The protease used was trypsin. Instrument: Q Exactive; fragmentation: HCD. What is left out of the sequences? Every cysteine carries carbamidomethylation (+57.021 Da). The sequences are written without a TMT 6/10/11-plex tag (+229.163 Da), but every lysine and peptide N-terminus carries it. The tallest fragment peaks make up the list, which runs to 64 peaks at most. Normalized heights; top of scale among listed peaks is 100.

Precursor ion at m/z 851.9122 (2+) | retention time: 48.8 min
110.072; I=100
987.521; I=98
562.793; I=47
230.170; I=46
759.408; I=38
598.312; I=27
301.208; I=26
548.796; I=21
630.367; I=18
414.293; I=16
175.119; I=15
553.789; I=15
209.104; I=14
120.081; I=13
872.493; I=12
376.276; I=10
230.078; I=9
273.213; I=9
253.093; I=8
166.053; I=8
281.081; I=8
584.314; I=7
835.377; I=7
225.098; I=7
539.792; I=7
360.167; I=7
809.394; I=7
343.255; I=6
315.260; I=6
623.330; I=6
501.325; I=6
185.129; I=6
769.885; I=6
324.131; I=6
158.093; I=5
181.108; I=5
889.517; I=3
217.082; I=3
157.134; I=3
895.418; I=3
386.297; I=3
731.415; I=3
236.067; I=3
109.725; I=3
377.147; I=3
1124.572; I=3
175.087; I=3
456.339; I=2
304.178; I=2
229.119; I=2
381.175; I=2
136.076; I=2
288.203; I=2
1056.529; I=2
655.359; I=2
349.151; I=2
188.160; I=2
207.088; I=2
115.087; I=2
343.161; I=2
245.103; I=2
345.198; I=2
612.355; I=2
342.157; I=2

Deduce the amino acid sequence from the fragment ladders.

With a charge of 2+, the precursor at m/z 851.9122 amounts to 1701.810 Da as a neutral molecule.

Here is the b series, read from the N-terminus and starting from a proton (1.007):
b1 301.208: +300.201 = A with the terminal +229.16
b2 414.293: +113.085 = L/I
b3 501.325: +87.032 = S
b4 630.367: +129.042 = E
b5 759.408: +129.041 = E
b6 872.493: +113.085 = L/I
b7 987.521: +115.028 = D
b8 1124.572: +137.051 = H
Difference between MH+ less water and the last b ion: 560.23 = a gap (residues unknown)

Result: ALSEELDH{560.23}, incomplete where a mass is shown. Each L may be isoleucine.

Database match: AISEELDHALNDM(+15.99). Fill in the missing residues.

ALNDM(+15.99) accounts for the 560.23 gap (calc. 560.226).
Total: 1701.808 Da calculated, 1701.810 Da from the precursor.

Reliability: 0.99
Fragment ions: 110.072 (imm. H), 987.521 (b7), 562.793 (b8²⁺), 230.170 (cleaved tag), 759.408 (b5), 598.312 (b9²⁺), 301.208 (b1), 630.367 (b4), 414.293 (b2), 553.789 (b8-H2O²⁺), 209.104 (int. HA), 872.493 (b6), 230.078 (int. ND), 273.213 (a1), 253.093 (int. DH), 166.053 (y1), 281.081 (y2), 225.098 (int. DH-CO), 501.325 (b3), 185.129 (int. AL), 324.131 (int. DHA), 181.108 (int. HA-CO), 217.082 (y2-CH4SO), 157.134 (int. AL-CO), 386.297 (a2), 731.415 (a5), 1124.572 (b8), 229.119 (int. LD), 343.161 (int. LND), 612.355 (b4-H2O)